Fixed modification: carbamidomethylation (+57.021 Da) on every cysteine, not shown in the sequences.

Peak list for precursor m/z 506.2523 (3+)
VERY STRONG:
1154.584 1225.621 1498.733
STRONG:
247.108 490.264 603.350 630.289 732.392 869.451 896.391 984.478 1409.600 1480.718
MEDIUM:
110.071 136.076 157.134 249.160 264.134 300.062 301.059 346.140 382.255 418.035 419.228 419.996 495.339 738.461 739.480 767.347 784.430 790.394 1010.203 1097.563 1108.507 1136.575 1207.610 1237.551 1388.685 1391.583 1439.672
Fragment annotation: 419.228 -> y3 +FSR[+10.0083]; 490.264 -> y4 +A; 603.350 -> y5 +L; 732.392 -> y6 +E; 869.451 -> y7 +H; 984.478 -> y8 +D; 1097.563 -> y9 +L; 1154.584 -> y10 +G; 1225.621 -> y11 +A; 1388.685 -> y12 +Y; 1136.575 -> y10-H2O; 1207.610 -> y11-H2O; 346.140 -> b3-NH3; 630.289 -> b6-H2O; 767.347 -> b7-H2O; 896.391 -> b8-H2O; 264.134 -> a2; 110.071 -> immonium H; 136.076 -> immonium Y
Hits:
* QYAGLDHELAFSR[+10.0083] | 0.99
Monoisotopic mass: 1515.7346 Da
Precursor mass error: +0.3 ppm
Matched intensity: 60%
Bonds covered: 10 of 12
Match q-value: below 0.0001
From protein: Sigma non-opioid intracellular receptor 1 (SIGMAR1, Q99720)
Protein positions: 48-60
Precursor neutral mass: 1515.735 Da

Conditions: The sample under study is from Homo sapiens. Sample conditions: strain: Jurkat T cells with heavy-labelled Raji B cells; material: PD-1-OST affinity-purified complexes from cell lysate; extract: Strep-Tactin affinity purification. Peptides were generated by digestion with trypsin. Note that the instrument was Orbitrap Fusion Lumos. Charge deconvolution was applied to those fragments whose charge was readable.